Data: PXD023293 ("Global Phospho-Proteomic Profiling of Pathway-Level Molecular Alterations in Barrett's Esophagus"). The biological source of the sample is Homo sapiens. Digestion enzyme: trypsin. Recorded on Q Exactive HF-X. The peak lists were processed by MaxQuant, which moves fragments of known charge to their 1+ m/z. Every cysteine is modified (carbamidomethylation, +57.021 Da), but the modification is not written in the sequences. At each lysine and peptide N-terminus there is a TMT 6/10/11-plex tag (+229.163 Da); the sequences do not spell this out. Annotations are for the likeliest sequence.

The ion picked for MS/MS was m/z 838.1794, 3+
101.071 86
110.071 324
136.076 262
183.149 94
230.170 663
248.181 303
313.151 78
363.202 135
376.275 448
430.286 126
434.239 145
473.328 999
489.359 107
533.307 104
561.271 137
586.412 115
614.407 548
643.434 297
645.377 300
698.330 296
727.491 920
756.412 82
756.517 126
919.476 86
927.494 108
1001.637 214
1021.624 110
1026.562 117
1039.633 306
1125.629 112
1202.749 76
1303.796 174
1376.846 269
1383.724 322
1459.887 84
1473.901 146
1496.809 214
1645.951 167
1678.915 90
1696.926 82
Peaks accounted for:
376.275 → y1
473.328 → y2
586.412 → y3
643.434 → y4
756.517 → y5
1376.846 → y12
1473.901 → y13
430.286 → b2
614.407 → b4
727.491 → b5
1039.633 → b8
1021.624 → b8-H2O
313.151 → int. PSQ
363.202 → int. PPPA
434.239 → int. PPPAA
533.307 → int. PPPAAV
101.071 → Imm-Q
230.170 → intact tag
First choice: LSALLPSQPPPAAVNALGLPK
Confidence in the match: 0.99
Monoisotopic mass: 2511.5194 Da; Error: -1.2 ppm; Matched intensity: 60%; Cleavages seen: 10 of 20; Protein: Palladin (PALLD, Q8WX93); Position in protein: 854-874; Species: Homo sapiens; Observed mass: 2511.516 Da; Peptide ends: one end was not made by the enzyme